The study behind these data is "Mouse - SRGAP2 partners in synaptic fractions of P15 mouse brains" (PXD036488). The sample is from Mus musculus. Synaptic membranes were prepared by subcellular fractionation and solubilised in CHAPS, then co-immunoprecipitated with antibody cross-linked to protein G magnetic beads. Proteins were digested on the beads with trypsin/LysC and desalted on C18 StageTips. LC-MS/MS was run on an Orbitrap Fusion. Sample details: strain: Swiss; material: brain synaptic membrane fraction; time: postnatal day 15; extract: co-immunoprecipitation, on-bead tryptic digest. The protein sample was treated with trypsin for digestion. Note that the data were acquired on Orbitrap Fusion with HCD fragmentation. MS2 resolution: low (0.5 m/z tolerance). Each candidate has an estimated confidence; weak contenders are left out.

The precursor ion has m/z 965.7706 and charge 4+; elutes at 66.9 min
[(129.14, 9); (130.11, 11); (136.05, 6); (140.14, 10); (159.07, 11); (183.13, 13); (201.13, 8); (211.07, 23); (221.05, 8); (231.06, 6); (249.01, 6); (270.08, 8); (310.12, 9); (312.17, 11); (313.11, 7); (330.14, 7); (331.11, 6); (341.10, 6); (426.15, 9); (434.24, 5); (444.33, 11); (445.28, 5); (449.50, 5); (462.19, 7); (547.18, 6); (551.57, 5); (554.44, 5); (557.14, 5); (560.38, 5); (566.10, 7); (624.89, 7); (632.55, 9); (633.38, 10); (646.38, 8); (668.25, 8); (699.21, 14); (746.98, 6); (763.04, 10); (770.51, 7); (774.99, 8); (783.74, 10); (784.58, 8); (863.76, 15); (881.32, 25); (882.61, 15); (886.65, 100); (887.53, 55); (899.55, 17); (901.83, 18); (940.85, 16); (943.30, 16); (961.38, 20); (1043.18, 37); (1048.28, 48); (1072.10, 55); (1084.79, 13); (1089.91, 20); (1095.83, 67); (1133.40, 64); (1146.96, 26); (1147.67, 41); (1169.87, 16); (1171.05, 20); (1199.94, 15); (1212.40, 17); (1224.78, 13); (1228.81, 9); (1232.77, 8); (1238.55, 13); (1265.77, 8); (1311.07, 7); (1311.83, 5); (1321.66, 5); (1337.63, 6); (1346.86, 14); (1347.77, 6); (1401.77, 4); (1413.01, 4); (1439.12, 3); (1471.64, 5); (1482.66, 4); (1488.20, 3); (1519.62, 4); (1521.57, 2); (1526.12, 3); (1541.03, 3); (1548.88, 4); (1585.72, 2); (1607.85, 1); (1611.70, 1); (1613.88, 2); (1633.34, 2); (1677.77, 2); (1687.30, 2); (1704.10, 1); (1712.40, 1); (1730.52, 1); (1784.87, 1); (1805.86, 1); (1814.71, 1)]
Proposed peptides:
  SSSSLLASPSHIAAKEPTPSIASDISLPIATQELRQR isolated at M+1: 0.90
Mods: none
Formula: C166H280N48O57
Matched intensity: 38%
Source protein: Extended synaptotagmin-2 (Esyt2, Q3TZZ7)
Location: 660-696
Taxon: Mus musculus
Precursor neutral mass: 3859.053 Da (M+1 peak)
Residues the ladder does not order: P9-I12, A14-E16, P17-T18, P19-D24, S26-R37
Assignments: 434.24 = a5, 444.33 = b5-H2O, 462.19 = b5, 554.44 = y4-H2O, 646.38 = b7, 699.21 = y19(3+), 763.04 = y13(2+), 899.55 = y16(2+) or b10-H2O, 961.38 = p-H2O(4+), 1043.18 = y29(3+), 1048.28 = y19(2+), 1072.10 = y30(3+), 1095.83 = y31(3+), 1133.40 = y32(3+), 1146.96 = y21(2+), 1171.05 = y33(3+), 1224.78 = b25(2+), 1238.55 = b13, 1311.07 = y24(2+), 1346.86 = y25(2+), 1548.88 = b16-H2O